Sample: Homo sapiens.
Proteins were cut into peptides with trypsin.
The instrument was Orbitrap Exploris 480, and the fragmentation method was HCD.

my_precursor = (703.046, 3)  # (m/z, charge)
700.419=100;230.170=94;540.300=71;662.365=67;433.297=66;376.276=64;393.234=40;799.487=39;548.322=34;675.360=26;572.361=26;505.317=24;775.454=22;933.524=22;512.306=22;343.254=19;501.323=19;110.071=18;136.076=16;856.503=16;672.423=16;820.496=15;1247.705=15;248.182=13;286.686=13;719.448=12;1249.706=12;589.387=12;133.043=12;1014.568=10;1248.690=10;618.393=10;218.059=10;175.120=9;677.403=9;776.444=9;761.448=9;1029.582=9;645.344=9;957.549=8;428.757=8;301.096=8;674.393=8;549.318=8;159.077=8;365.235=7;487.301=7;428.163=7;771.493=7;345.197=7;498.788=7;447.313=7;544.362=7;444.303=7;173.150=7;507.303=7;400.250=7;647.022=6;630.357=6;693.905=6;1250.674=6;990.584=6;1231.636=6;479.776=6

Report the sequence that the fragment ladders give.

Charge 3+ and m/z 703.046 put the neutral mass of the precursor at 2106.116 Da.

y series from the C-terminal end, starting value H2O + H+ (19.018):
y1 376.276: +357.258 = K(+229.16)
y2 433.297: +57.021 = G
y3 548.322: +115.025 = D
y4 662.365: +114.043 = N
y5 775.454: +113.089 = L/I
y7 933.524: +158.070 = a gap that may be A + S, or G + T (this step gives no order)
Subtract the last y ion from the whole peptide (MH+): 1173.60 = an unresolved gap

Start at 1.007 (a proton) and follow the b series from the N-terminus:
b1 343.254: +342.247 = L/I with the terminal +229.16
b2 444.303: +101.049 = T
b3 501.323: +57.020 = G
b4 572.361: +71.038 = A
b5 700.419: +128.058 = Q
b6 799.487: +99.068 = V
b7 856.503: +57.016 = G
b8 957.549: +101.046 = T
b9 1014.568: +57.019 = G
b11 1231.636: +217.068 = a gap that may be C(+57.02) + G (this step gives no order)

Between the cleavages of b 1014.568 and y 933.524, by the precursor mass: 160.04 = C(+57.02)
Between the cleavages of b 1231.636 and y 933.524, by the precursor mass: 57.03 = G
Between the cleavages of b 1231.636 and y 775.454, by the precursor mass: 101.04 = T

Record: peptide (tmt)-ITGAQVGTGC(cam)GTLNDGK(tmt), matched; mass 2106.114 Da, calculated. These steps cannot tell L from I.

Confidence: 99%
Peaks accounted for: 133.04 is C(cam) immonium, 159.08 is int TG, 218.06 is int GC(cam), 230.17 is intact tag, 343.25 is b1, 376.28 is y1, 433.30 is y2, 444.30 is b2, 501.32 is b3, 544.36 is a4, 548.32 is y3, 572.36 is b4, 645.34 is y4-NH3, 662.37 is y4, 672.42 is a5, 700.42 is b5, 771.49 is a6, 775.45 is y5, 799.49 is b6, 856.50 is b7, 933.52 is y7, 957.55 is b8, 1014.57 is b9, 1231.64 is b11